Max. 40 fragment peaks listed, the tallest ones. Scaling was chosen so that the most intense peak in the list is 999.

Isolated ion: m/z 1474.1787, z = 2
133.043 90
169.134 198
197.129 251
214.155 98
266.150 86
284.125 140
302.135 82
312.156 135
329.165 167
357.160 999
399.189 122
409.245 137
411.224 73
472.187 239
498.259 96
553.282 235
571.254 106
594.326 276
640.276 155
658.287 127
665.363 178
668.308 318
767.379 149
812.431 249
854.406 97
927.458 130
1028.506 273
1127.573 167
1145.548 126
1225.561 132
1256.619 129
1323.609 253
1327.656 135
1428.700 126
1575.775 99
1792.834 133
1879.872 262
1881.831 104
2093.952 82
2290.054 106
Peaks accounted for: y(3) 409.25, y(5) 594.33, y(6) 665.36, y(7) 812.43, y(8) 927.46, y(9) 1028.51, y(10) 1127.57, y(11) 1256.62, y(12) 1327.66, y(13) 1428.70, y(14) 1575.78, y(16) 1792.83, y(17) 1879.87, y(19) 2093.95, y(21) 2290.05, y(21)^2 1145.55, y(22)^2 1225.56, y(24)^2 1323.61, b(3) 302.14, b(4) 399.19, b(5) 498.26, b(6) 658.29, b(8) 854.41, b(3)-H2O 284.13, b(6)-H2O 640.28, int. VP-CO 169.13, int. VP 197.13, int. PVD 312.16, int. PVC[+57.0215] 357.16, int. PVDV 411.22, int. C[+57.0215]PVD 472.19, int. PVC[+57.0215]PV 553.28, int. PVC[+57.0215]PVD 668.31, imm(C(cam)) 133.04
Potential peptides:
1. DSVPVC[+57.0215]PVDVSGC[+57.0215]FTAEVTDFAGQYVK, 99%
Elemental formula: C129H195N31O44S2
Precursor mass error: +0.4 ppm
Share of listed intensity explained: 90%
Backbone bonds with an ion: 18 of 26
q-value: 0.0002
Source protein: Isoleucine--tRNA ligase, cytoplasmic (IARS, A0A8V1AAK5)
Residues: 361-387
Species: Gallus gallus
Precursor neutral mass: 2946.343 Da

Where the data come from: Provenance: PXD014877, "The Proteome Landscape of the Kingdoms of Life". Conditions of this sample: organism: Gallus gallus; fraction: high-pH fraction 7. The protein sample was treated with trypsin for digestion. Spectra from Q Exactive, fragmentation method HCD.